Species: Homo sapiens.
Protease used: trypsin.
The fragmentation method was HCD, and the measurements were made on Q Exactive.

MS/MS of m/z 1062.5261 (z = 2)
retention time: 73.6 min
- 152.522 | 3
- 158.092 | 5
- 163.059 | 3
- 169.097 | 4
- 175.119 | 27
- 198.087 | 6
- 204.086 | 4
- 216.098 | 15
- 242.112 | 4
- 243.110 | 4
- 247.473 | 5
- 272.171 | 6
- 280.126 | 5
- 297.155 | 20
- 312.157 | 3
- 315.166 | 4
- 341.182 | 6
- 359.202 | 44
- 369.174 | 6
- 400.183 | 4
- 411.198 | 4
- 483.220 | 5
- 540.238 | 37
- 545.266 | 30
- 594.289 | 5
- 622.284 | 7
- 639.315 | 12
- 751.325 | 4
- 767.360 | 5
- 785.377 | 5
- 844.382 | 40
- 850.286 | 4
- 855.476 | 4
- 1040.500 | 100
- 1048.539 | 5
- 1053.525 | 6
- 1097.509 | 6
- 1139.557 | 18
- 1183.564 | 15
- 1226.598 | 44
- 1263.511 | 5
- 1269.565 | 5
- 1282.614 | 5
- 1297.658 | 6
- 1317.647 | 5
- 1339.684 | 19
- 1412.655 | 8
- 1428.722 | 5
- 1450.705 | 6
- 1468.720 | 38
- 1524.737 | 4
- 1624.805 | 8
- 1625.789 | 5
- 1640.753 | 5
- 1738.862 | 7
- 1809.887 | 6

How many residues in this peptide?
Residues: 21.

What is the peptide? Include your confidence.
QSVANGVEISVPVPSDADSPR
Confidence in the match: strong, 90%

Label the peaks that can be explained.
158.092 y1-NH3
175.119 y1
198.087 b2-H2O
216.098 b2
243.110 int(ANG)
272.171 y2
297.155 b3-H2O
315.166 b3
359.202 y3
369.174 b4-NH3
400.183 int(NGVE)
483.220 b5-NH3
540.238 b6-NH3
545.266 y5
639.315 b7-NH3
767.360 b8-H2O
785.377 b8
844.382 y8
1040.500 y10
1053.525 prec-H2O++
1139.557 y11
1226.598 y12
1339.684 y13
1450.705 y14-H2O
1468.720 y14
1624.805 y16
1738.862 y17
1809.887 y18